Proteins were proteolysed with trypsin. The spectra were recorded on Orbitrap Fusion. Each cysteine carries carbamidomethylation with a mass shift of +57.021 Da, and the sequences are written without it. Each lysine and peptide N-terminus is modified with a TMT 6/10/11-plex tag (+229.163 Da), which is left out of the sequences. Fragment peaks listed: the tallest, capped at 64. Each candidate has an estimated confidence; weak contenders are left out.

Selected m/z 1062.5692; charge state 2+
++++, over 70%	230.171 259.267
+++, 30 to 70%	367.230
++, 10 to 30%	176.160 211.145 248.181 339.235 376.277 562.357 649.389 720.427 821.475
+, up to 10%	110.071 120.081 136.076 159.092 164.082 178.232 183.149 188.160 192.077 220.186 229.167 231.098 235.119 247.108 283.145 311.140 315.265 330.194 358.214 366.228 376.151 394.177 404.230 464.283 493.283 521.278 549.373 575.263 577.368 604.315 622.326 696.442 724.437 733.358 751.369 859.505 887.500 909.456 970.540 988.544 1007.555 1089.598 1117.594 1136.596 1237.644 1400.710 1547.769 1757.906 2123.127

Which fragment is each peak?
y1 at 376.28; y2 at 562.36; y3 at 649.39; y4 at 720.43; y5 at 821.48; y6 at 1007.56; y7 at 1136.60; y8 at 1237.64; y9 at 1400.71; y10 at 1547.77; y12 at 1757.91; b1 at 367.23; b2 at 464.28; b3 at 577.37; b4 at 724.44; b5 at 887.50; b6 at 988.54; b7 at 1117.59; b6-H2O at 970.54; a1 at 339.24; a3 at 549.37; a4 at 696.44; a5 at 859.51; a7 at 1089.60; int(PLF) at 358.21; int(PLFY) at 521.28; int(PLFYT) at 622.33; int(PLFYTE) at 751.37; immonium H at 110.07; immonium F at 120.08; immonium Y at 136.08; immonium W at 159.09; whole tag at 230.17

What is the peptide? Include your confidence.
HPLFYTEWTASWK
Probability: 99%

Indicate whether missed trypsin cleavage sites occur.
No missed cleavages.